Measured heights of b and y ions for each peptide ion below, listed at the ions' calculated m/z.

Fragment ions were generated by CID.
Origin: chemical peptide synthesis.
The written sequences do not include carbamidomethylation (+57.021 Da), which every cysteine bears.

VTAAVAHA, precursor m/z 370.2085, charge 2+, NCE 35
201.123 43 b2
227.114 2 y2
270.150 3 y6 2+
272.160 2 b3
298.151 9 y3
320.674 7 y7 2+
325.685 6 b7 2+
343.198 7 b4
397.219 12 y4
442.266 6 b5
468.257 16 y5
539.294 100 y6
640.341 11 y7
650.362 1 b7

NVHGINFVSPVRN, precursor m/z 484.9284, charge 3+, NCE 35
243.145 11 y4 2+
286.661 27 y5 2+
289.162 1 y2
336.195 4 y6 2+
388.230 3 y3
391.701 13 b7 2+
408.199 3 b4
441.235 100 b8 2+
466.751 2 y8 2+
521.283 1 b5
572.315 86 y5
635.326 2 b6
660.862 3 b12 2+
671.383 3 y6
782.394 16 b7
881.463 11 b8
968.495 3 b9

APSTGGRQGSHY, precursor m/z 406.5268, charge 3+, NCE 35
169.097 13 b2
182.081 2 y1
431.202 11 y8 2+
481.726 13 y9 2+
518.750 3 b11 2+
525.242 100 y10 2+
573.768 11 y11 2+

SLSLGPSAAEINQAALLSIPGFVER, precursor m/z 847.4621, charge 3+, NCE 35
403.230 1 y3
550.298 2 y4
607.320 2 y5
700.898 2 y13 2+
704.373 100 y6
713.383 3 b8
757.920 2 y14 2+
784.420 4 b9
814.462 1 y15 2+
817.457 16 y7
904.489 23 y8
913.463 3 b10
914.502 2 y17 2+
950.020 1 y18 2+
993.536 2 y19 2+
1017.573 7 y9
1026.547 4 b11
1042.063 5 y20 2+
1070.573 3 y21 2+
1130.657 2 y10
1140.589 2 b12
1268.648 1 b13
1339.685 1 b14
1410.722 4 b15

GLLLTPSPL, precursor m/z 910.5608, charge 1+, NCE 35
284.197 1 b3
316.187 4 y3
397.281 2 b4
413.239 100 y4
498.329 37 b5
514.287 27 y5
595.381 3 b6
627.371 13 y6
682.413 31 b7
740.455 8 y7
779.466 3 b8